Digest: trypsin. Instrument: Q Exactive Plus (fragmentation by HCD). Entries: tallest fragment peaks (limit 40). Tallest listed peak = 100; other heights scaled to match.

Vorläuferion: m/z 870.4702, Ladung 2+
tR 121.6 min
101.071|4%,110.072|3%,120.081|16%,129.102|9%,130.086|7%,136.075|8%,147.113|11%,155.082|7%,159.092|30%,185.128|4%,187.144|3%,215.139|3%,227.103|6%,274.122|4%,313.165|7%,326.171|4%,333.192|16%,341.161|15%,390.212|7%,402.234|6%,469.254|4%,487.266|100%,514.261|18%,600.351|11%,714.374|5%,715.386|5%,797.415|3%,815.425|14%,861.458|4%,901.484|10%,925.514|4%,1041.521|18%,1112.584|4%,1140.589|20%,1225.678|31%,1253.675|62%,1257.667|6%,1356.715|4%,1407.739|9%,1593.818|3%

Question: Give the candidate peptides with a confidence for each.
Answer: RELDSITPEVLPGWK
Match confidence: 99%

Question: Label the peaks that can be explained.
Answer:
m/z 129.10: y1-H2O
m/z 130.09: y1-NH3
m/z 147.11: y1
m/z 155.08: int. PG
m/z 159.09: imm(W)
m/z 187.14: int. IT-CO
m/z 215.14: int. IT
m/z 227.10: int. PE
m/z 326.17: int. PEV
m/z 333.19: y2
m/z 341.16: int. PGW
m/z 390.21: y3
m/z 469.25: y4-H2O
m/z 487.27: y4
m/z 514.26: b4
m/z 600.35: y5
m/z 714.37: b6
m/z 797.42: b14^2
m/z 815.43: b7
m/z 861.46: parent-H2O^2
m/z 925.51: y8
m/z 1041.52: b9
m/z 1140.59: b10
m/z 1225.68: a11
m/z 1253.68: b11
m/z 1407.74: b13
m/z 1593.82: b14

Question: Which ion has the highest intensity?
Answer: Peak at m/z 487.266, assigned y4: the last 4 residues (PGWK), charge 1+.

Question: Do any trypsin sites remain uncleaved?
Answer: 1 missed, following R1.

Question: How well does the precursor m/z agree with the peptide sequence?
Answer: Using the theoretical m/z of 870.4700, one obtains an error of +0.3 ppm.